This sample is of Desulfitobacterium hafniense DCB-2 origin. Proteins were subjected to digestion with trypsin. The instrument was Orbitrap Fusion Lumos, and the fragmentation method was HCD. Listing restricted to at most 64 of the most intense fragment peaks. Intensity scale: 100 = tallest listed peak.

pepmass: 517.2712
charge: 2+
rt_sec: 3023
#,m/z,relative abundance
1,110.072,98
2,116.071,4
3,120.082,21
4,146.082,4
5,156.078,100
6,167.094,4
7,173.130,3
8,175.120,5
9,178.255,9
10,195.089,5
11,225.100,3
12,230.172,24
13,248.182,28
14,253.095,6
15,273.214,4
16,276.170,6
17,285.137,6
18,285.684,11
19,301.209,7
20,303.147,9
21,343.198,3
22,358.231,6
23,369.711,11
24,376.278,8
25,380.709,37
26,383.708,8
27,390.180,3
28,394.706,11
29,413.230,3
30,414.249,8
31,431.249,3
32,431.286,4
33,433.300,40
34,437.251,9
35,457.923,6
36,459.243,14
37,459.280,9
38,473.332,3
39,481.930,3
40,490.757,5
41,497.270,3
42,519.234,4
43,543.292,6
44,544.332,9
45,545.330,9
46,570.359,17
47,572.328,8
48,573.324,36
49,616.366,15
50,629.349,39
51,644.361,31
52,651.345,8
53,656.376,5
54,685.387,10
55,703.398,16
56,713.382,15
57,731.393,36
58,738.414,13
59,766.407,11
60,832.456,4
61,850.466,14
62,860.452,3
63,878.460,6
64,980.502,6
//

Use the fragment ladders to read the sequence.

For precursor m/z 517.2712 and charge 2+: neutral mass 1032.528 Da.

y series, C-terminal residue first, counted from water plus a proton (19.018):
y1 156.078: +137.060 = H
y2 303.147: +147.069 = F
y3 390.180: +87.033 = S
How far from the last y ion to MH+? 643.36 = a stretch of undetermined residues

b ladder from the N-terminus, baseline proton = 1.007:
b1 301.209: +300.202 = A with the terminal +229.16
b2 358.231: +57.022 = G
b3 459.280: +101.049 = T
b4 573.324: +114.044 = N
b5 644.361: +71.037 = A
b6 731.393: +87.032 = S
b7 878.460: +147.067 = F
Whole peptide (MH+, less water) minus the last b ion: 137.06 = H

Result: [+229.1629]-AGTNASFH, 1032.519 Da (calculated).

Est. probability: 99%
Marked peaks:
* 110.072 = imm H
* 120.082 = imm F
* 156.078 = y1
* 230.172 = tag ion
* 273.214 = a1
* 285.137 = y2-H2O
* 301.209 = b1
* 303.147 = y2
* 358.231 = b2
* 390.180 = y3
* 431.286 = a3
* 459.280 = b3
* 545.330 = a4
* 573.324 = b4
* 616.366 = a5
* 644.361 = b5
* 703.398 = a6
* 713.382 = b6-H2O
* 731.393 = b6
* 850.466 = a7
* 860.452 = b7-H2O
* 878.460 = b7